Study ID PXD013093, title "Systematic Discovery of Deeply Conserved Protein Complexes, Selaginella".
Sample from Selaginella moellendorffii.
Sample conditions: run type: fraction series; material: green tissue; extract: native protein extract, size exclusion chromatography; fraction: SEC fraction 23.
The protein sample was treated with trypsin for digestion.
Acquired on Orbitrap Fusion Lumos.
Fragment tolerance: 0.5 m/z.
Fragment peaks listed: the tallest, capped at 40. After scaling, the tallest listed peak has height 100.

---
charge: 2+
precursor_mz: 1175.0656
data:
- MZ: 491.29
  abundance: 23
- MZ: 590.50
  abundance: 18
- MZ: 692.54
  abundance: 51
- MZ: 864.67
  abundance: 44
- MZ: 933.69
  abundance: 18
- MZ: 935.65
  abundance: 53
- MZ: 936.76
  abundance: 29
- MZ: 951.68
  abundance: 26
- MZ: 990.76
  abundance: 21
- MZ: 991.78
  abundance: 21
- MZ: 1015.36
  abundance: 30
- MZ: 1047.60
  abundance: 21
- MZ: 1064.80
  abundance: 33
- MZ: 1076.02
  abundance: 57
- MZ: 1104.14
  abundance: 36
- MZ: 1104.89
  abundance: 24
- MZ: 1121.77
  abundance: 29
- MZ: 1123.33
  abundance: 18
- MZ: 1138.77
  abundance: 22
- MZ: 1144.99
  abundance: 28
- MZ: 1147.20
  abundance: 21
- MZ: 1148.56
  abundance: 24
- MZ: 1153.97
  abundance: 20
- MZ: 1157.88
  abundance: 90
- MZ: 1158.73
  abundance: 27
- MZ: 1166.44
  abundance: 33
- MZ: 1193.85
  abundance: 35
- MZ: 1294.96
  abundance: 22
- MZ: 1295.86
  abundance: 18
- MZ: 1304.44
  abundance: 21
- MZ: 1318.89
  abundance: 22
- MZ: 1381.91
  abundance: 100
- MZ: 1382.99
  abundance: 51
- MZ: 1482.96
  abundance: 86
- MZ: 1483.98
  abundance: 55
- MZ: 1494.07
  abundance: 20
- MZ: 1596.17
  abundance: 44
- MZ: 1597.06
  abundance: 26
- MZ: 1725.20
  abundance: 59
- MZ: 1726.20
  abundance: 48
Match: QAGPATVELTSTEEAGDFVGQNK
Reliability: 90%
Chemical formula: C99H157N27O39
Calculated mass: 2348.1132 Da
Error: +1.5 ppm
Intensity explained: 59%
Backbone bonds with an ion: 10 of 22
Ion assignments: 1381.91: y13+, 1482.96: y14+, 1725.20: y16+, 1483.98: y14+ iso1, 935.65: y9+, 692.54: y6+, 1382.99: y13+ iso1, 1726.20: y16+ iso1, 1596.17: y15+, 864.67: y8+, 1193.85: y11+, 1166.44: p-H2O++, 1064.80: y10+, 936.76: y9+ iso1, 951.68: b10-NH3+, 1597.06: y15+ iso1, 1138.77: b12-H2O+, 1294.96: y12+, 1295.86: y12+ iso1